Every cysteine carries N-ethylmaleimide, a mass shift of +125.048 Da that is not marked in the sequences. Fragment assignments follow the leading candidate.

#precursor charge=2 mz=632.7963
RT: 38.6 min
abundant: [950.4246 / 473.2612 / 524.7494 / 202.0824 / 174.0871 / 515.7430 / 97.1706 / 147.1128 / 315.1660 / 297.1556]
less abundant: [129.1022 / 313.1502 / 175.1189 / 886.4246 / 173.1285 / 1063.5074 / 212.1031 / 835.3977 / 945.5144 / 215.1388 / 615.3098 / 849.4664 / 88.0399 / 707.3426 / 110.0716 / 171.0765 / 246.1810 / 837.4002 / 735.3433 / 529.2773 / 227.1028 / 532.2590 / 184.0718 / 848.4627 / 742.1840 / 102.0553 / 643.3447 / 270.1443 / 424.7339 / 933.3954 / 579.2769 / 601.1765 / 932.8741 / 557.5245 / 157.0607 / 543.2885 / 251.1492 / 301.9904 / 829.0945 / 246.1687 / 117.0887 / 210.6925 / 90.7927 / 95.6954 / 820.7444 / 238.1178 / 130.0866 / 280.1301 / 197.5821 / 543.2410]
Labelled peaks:
mz,ion
147.1128,y(1) +K
246.1810,y(2) +V
579.2769,y(5) +M(+15.99)DA
707.3426,y(6) +Q
835.3977,y(7) +Q
950.4246,y(8) +D
1063.5074,y(9) +I
532.2590,y(9) 2+
202.0824,b(2) +NS
315.1660,b(3) +I
129.1022,y(1)-H2O
130.0866,y(1)-NH3
643.3447,y(6)-CH4SO
886.4246,y(8)-CH4SO
933.3954,y(8)-NH3
184.0718,b(2)-H2O
297.1556,b(3)-H2O
174.0871,a(2)
88.0399,immonium D
Plausible peptides:
- NSIDQQM(+15.99)DAVK	0.99
Mods: oxidation on M7 | Chemical formula: C50H85N15O21S | Theoretical neutral mass: 1263.5765 Da | Precursor error: +1.2 ppm | Cleavages seen: 7 of 10 | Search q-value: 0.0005 | From protein: Muscle-specific protein 300 kDa (Msp300, M9MRD1) | Taxon: Drosophila melanogaster | Precursor neutral mass: 1263.578 Da | Order taken from the database: N1-S2, M7-A9

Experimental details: The origin of the sample is Drosophila melanogaster. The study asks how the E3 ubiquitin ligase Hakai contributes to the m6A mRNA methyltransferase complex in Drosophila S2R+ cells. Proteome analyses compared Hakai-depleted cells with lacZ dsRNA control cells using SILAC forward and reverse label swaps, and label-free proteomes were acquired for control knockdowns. The digesting enzyme was trypsin. Instrument = Q Exactive Plus; fragmentation = HCD.